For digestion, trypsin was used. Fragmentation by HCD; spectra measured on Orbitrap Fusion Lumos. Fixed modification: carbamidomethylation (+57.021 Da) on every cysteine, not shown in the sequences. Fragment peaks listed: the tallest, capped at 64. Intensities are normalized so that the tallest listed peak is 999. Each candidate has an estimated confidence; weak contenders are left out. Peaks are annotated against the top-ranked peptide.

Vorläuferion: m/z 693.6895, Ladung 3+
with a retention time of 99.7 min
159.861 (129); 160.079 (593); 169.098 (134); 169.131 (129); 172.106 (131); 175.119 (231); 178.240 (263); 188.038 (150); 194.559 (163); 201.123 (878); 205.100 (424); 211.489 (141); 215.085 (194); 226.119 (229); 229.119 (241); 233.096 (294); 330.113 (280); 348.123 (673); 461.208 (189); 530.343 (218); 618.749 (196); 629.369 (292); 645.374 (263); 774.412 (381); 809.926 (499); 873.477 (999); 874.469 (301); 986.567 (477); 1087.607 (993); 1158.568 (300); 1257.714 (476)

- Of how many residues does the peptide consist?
  18 residues.

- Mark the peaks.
  175.119 y1 +R
530.343 y4 +INK
645.374 y5 +D
774.412 y6 +E
873.477 y7 +V
986.567 y8 +I
1087.607 y9 +T
1257.714 y11 +GI
629.369 y11 2+
809.926 y14 2+ +MTE
233.096 b2 +MT
348.123 b3 +D
461.208 b4 +I
215.085 b2-H2O
330.113 b3-H2O
205.100 a2
201.123 internal DI-CO
229.119 internal DI

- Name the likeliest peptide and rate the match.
    MTDIMTEGITIVEDINKR (confidence 99%)